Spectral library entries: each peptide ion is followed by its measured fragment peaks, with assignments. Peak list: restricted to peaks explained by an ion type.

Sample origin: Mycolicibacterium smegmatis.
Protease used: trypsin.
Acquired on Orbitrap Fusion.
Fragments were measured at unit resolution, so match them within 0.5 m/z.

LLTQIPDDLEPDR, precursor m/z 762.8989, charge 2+
157.1:35 y1-H2O
175.1:167 y1
199.3:199 a2
227.2:193 b2
310.2:64 b3-H2O
328.1:96 b3
370.2:59 y3-NH3
387.2:155 y3
438.3:106 b4-H2O
456.2:90 b4
478.9:33 y8++
535.3:36 y9++
541.4:49 a5
551.3:56 b5-H2O
569.5:39 b5
629.4:177 y5
630.4:49 y5 isotope
744.4:140 y6
745.5:40 y6 isotope
859.4:35 y7
896.5:85 b8
956.4:999 y8
957.5:235 y8 isotope
1069.5:94 y9
1197.6:49 y10
1298.7:52 y11
Reliability: secure

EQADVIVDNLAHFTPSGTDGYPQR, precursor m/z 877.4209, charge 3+
175.1:359 y1
230.0:288 a2
240.1:963 b2-H2O
258.1:407 b2
383.3:285 y3-NH3
400.2:254 y3
426.2:973 b4-H2O
525.2:419 b5-H2O
620.3:848 y5
621.5:344 y5 isotope
834.6:260 y23+++
881.1:306 y16++
938.7:406 y17++
988.0:397 y18++
1044.7:786 y19++
1077.5:999 y10
1078.5:446 y10 isotope
1151.6:305 y21++ or b11-NH3
1178.6:829 y11
1179.7:388 y11 isotope
1187.2:319 y22++
1325.6:534 y12
Reliability: secure

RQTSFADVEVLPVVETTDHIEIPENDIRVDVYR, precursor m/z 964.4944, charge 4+
129.1:222 a1
136.1:377 imm Y
157.1:188 y1-H2O
175.1:384 y1
437.3:696 y3
453.4:253 b8++
461.0:643 y7++
518.0:253 b9++
688.5:259 y11++
691.3:191 b6
806.4:773 b7
809.4:426 y13++
870.7:226 y22+++
905.4:439 b8
920.6:209 y7
1034.6:999 b9
1042.9:219 y17++
1093.2:455 y18++
1133.7:483 b10
1134.6:299 b10 isotope
1157.9:205 y19++
1175.2:181 b21-H2O++
1218.6:280 a11
1246.6:353 b11
1247.7:245 b11 isotope
1305.4:624 y22++
Reliability: secure

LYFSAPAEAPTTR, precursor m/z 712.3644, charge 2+
120.2:93 imm F
136.1:531 imm Y
157.1:140 y1-H2O
249.2:484 a2
277.2:305 b2
421.9:162 y8++
474.2:123 y4
545.3:272 y5
546.4:105 y5 isotope
674.5:132 y6
703.7:97 prec-H2O++
745.4:132 y7
842.5:999 y8
843.5:403 y8 isotope
913.6:146 y9
1000.6:200 y10
1147.6:186 y11
Reliability: secure